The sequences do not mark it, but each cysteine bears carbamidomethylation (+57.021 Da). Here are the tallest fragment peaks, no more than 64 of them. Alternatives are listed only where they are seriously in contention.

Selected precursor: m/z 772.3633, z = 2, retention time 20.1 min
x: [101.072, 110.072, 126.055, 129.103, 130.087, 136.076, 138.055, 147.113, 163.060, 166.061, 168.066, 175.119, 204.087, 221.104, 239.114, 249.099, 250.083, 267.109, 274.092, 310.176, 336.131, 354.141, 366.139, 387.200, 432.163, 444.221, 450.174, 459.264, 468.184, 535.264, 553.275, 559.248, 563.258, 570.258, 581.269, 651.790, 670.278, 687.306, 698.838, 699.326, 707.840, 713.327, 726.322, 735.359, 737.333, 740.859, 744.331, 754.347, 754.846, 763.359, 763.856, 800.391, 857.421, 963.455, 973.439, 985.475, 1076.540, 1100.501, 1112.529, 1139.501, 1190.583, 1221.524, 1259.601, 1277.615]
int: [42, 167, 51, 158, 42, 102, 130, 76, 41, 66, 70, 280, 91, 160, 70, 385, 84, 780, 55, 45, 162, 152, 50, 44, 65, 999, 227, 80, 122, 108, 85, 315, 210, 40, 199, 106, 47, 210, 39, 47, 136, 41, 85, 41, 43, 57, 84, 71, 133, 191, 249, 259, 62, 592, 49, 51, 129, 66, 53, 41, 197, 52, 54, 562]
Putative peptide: EHSNIYLQN(deam)GPDR (confidence 99%)
PTMs: deamidation on N9 | Formula: C65H98N20O24 | Error: +3.7 ppm | Cleavages seen: 11 of 12 | From protein: Ceruloplasmin (CP, P00450)
Labelled peaks:
444.221	y4
267.109	b2
963.455	y8
1277.615	y11
249.099	b2-H2O
559.248	y5
175.119	y1
800.391	y7
763.856	prec-H2O^2 iso1
450.174	b4-H2O
563.258	b5-H2O
687.306	y6
581.269	b5
1190.583	y10
763.359	prec-H2O^2
110.072	imm(H)
336.131	b3-H2O
354.141	b3
707.840	y12^2
1076.540	y9
468.184	b4
136.076	imm(Y)
553.275	a5
726.322	b6-H2O
744.331	b6
239.114	a2
1100.501	b9
857.421	b7
1259.601	y11-H2O
985.475	b8
699.326	y12-NH3^2
670.278	y6-NH3
387.200	y3
101.072	imm(Q)
570.258	b10-H2O^2
698.838	y12-H2O^2

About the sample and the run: Sample origin: Homo sapiens. The data were collected using HCD fragmentation.